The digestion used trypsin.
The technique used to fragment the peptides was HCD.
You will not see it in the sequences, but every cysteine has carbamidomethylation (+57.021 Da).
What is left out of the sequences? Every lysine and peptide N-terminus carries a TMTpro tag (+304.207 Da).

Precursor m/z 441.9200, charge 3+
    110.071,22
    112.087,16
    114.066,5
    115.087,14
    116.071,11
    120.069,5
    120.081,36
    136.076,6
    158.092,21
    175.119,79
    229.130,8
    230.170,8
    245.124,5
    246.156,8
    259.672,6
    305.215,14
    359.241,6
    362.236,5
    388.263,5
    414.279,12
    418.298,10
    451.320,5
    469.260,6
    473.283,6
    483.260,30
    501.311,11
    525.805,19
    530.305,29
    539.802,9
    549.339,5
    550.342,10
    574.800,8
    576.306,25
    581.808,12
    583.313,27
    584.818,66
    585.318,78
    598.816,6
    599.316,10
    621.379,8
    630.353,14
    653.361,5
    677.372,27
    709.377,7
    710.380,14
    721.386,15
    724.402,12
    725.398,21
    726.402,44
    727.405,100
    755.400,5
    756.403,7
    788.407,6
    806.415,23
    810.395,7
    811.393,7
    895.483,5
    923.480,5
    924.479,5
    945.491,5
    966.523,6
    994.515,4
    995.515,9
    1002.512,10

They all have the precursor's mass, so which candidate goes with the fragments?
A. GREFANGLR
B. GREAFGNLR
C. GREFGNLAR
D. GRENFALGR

The answer is C, GREFGNLAR. Tally of matched b and y ions: 6 for A, 5 for B, 11 for C and 5 for D.

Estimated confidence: 0.99
Peak identities: {"y1": 175.119, "y2": 246.156, "y3": 359.241, "y4": 473.283, "y5": 530.305, "y6": 677.372, "y7": 806.415, "b1": 362.236, "b2^2+": 259.672, "b6^2+": 483.260, "b7^2+": 539.802, "y1-NH3": 158.092, "y2-NH3": 229.130, "y7-H2O": 788.407, "y8-NH3": 945.491, "b2-NH3": 501.311, "b3-NH3": 630.353, "immonium R-NH3": 112.087, "immonium F": 120.081, "whole tag": 305.215}